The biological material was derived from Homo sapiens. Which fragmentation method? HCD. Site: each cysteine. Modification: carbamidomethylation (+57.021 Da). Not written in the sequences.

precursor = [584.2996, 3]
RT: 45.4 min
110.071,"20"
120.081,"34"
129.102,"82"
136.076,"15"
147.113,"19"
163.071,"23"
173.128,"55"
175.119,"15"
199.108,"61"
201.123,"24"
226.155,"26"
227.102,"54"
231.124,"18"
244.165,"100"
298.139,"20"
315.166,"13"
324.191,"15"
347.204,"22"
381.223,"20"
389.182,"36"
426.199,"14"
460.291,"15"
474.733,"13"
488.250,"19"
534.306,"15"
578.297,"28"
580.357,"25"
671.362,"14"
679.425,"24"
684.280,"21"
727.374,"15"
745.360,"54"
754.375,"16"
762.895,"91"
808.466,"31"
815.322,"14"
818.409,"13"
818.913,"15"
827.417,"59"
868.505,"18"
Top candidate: PEAQEEMKEVAKHPK (99%)
Mods: none | Monoisotopic mass: 1749.8720 Da | Precursor error: +2.9 ppm | Matched intensity: 74% | Protein match: Bifunctional glutamate/proline--tRNA ligase (EPRS1, P07814) | Position in protein: 521-535 | Species: Homo sapiens | Measured neutral mass: 1749.877 Da | Order not fixed by the main ion series: A11-K12
Ion assignments: {"H immonium": 110.071, "y1-H2O": 129.102, "y1": 147.113, "a2": 199.108, "y2-H2O": 226.155, "b2": 227.102, "y2": 244.165, "b3": 298.139, "y3": 381.223, "int. EMK": 389.182, "b4": 426.199, "int. MKEV": 488.250, "y9²⁺": 534.306, "parent-H2O³⁺": 578.297, "y5": 580.357, "y6": 679.425, "b6": 684.280, "y12²⁺": 727.374, "b13-H2O²⁺": 745.360, "y13²⁺": 762.895, "y7": 808.466, "b7": 815.322, "y14-H2O²⁺": 818.409, "y14-H2O²⁺ isotope": 818.913, "y14²⁺": 827.417}